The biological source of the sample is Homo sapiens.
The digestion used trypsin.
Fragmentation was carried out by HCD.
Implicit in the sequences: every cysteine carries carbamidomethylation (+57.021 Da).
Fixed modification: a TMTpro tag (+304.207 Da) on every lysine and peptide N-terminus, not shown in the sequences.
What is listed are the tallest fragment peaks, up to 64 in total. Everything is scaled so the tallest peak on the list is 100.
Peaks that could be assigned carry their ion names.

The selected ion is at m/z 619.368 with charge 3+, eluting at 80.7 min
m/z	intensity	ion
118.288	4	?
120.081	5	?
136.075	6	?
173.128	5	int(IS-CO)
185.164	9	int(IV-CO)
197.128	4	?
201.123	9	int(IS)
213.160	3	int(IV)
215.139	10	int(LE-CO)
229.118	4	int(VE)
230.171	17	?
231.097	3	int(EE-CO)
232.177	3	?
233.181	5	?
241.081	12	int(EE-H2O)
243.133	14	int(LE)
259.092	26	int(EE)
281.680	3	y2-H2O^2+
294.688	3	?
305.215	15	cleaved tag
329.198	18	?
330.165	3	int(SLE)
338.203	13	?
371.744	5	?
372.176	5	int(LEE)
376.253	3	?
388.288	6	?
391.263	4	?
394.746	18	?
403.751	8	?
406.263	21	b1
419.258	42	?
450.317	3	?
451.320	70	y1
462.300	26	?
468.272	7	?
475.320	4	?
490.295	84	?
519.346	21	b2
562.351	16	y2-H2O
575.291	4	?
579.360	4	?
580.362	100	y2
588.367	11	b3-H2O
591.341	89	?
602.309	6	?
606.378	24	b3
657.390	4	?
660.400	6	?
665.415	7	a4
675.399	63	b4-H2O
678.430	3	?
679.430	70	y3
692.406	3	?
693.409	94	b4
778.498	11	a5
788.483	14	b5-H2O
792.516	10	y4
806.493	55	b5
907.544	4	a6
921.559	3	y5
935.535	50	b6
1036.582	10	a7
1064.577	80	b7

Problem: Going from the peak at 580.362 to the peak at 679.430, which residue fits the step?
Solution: That is a gap of 99.068, so it matches valine (V) (residue mass 99.068).

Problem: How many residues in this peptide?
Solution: It has 11 residues.

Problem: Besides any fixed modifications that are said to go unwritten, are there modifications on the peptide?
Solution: No reportable modification.

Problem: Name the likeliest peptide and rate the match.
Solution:
1. TISSLEEIVEK (99%)